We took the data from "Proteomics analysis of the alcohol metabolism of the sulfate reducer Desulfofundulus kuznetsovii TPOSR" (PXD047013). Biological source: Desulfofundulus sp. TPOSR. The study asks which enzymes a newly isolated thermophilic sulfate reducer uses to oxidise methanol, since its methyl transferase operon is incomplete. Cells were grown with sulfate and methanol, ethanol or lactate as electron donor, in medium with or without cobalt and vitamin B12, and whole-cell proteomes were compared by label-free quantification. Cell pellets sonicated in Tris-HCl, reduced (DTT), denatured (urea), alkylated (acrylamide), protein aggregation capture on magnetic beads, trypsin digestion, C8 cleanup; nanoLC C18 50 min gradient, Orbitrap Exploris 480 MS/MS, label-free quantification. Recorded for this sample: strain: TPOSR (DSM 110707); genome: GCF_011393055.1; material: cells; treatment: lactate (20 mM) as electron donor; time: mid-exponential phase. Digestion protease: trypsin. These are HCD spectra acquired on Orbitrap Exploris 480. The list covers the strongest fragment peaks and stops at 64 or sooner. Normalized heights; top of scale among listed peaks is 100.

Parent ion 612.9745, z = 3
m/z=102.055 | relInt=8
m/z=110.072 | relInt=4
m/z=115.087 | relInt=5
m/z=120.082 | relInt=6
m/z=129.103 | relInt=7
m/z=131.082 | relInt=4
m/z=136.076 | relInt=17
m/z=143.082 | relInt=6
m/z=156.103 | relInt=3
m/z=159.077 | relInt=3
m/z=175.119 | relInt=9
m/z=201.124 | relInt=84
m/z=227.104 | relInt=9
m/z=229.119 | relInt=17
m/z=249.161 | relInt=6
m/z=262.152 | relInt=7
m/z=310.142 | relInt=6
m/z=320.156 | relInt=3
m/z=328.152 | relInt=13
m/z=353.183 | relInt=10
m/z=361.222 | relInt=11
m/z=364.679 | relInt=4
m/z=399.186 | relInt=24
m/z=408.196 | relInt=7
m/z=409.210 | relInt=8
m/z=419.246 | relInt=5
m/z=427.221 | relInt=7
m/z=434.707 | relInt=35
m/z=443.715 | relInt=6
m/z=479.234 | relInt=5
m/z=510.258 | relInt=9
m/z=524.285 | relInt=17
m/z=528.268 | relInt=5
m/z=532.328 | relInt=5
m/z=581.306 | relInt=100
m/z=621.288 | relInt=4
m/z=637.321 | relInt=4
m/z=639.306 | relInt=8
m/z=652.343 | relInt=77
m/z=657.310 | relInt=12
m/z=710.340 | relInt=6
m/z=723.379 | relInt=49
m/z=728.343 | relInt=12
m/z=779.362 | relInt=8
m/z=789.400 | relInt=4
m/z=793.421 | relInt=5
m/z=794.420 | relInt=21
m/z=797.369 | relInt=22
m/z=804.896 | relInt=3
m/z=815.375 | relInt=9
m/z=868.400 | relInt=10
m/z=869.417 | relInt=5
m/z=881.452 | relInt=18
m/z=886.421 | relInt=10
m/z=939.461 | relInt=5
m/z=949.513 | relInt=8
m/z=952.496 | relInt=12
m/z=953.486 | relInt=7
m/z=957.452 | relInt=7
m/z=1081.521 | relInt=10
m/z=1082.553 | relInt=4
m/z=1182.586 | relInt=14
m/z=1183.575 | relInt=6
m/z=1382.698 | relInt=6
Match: DIPETVTEASAAAGYVSR - 0.99
Mods: none
Chemical formula: C78H125N21O30
Monoisotopic mass: 1835.8901 Da
Mass error: +6.3 ppm
Cleavages seen: 13 of 17
Source protein: NADPH-dependent glutamate synthase beta chain (SAMN02745219_00786, A0A1M6CWT1)
Protein positions: 879-896
Residues whose order the peaks leave open: D1-I2, P3-E4, T5-V6, T7-E8
Labelled peaks:
m/z=102.055 | relInt=8 | ann=E immonium
m/z=110.072 | relInt=4 | ann=unknown
m/z=115.087 | relInt=5 | ann=AA-CO internal
m/z=120.082 | relInt=6 | ann=unknown
m/z=129.103 | relInt=7 | ann=unknown
m/z=131.082 | relInt=4 | ann=AS-CO internal
m/z=136.076 | relInt=17 | ann=Y immonium
m/z=143.082 | relInt=6 | ann=AA internal
m/z=156.103 | relInt=3 | ann=unknown
m/z=159.077 | relInt=3 | ann=AS internal
m/z=175.119 | relInt=9 | ann=y1
m/z=201.124 | relInt=84 | ann=a2
m/z=227.104 | relInt=9 | ann=PE internal
m/z=229.119 | relInt=17 | ann=b2
m/z=249.161 | relInt=6 | ann=unknown
m/z=262.152 | relInt=7 | ann=y2
m/z=310.142 | relInt=6 | ann=PET-H2O internal
m/z=320.156 | relInt=3 | ann=unknown
m/z=328.152 | relInt=13 | ann=PET internal
m/z=353.183 | relInt=10 | ann=unknown
m/z=361.222 | relInt=11 | ann=y3
m/z=364.679 | relInt=4 | ann=unknown
m/z=399.186 | relInt=24 | ann=unknown
m/z=408.196 | relInt=7 | ann=unknown
m/z=409.210 | relInt=8 | ann=unknown
m/z=419.246 | relInt=5 | ann=unknown
m/z=427.221 | relInt=7 | ann=PETV internal
m/z=434.707 | relInt=35 | ann=unknown
m/z=443.715 | relInt=6 | ann=unknown
m/z=479.234 | relInt=5 | ann=unknown
m/z=510.258 | relInt=9 | ann=unknown
m/z=524.285 | relInt=17 | ann=y4
m/z=528.268 | relInt=5 | ann=PETVT internal
m/z=532.328 | relInt=5 | ann=unknown
m/z=581.306 | relInt=100 | ann=y5
m/z=621.288 | relInt=4 | ann=unknown
m/z=637.321 | relInt=4 | ann=b6-H2O
m/z=639.306 | relInt=8 | ann=unknown
m/z=652.343 | relInt=77 | ann=y6
m/z=657.310 | relInt=12 | ann=PETVTE internal
m/z=710.340 | relInt=6 | ann=unknown
m/z=723.379 | relInt=49 | ann=y7
m/z=728.343 | relInt=12 | ann=unknown
m/z=779.362 | relInt=8 | ann=unknown
m/z=789.400 | relInt=4 | ann=unknown
m/z=793.421 | relInt=5 | ann=unknown
m/z=794.420 | relInt=21 | ann=y8
m/z=797.369 | relInt=22 | ann=unknown
m/z=804.896 | relInt=3 | ann=y16^2+
m/z=815.375 | relInt=9 | ann=unknown
m/z=868.400 | relInt=10 | ann=unknown
m/z=869.417 | relInt=5 | ann=unknown
m/z=881.452 | relInt=18 | ann=y9
m/z=886.421 | relInt=10 | ann=unknown
m/z=939.461 | relInt=5 | ann=unknown
m/z=949.513 | relInt=8 | ann=unknown
m/z=952.496 | relInt=12 | ann=y10
m/z=953.486 | relInt=7 | ann=unknown
m/z=957.452 | relInt=7 | ann=unknown
m/z=1081.521 | relInt=10 | ann=unknown
m/z=1082.553 | relInt=4 | ann=unknown
m/z=1182.586 | relInt=14 | ann=y12
m/z=1183.575 | relInt=6 | ann=unknown
m/z=1382.698 | relInt=6 | ann=y14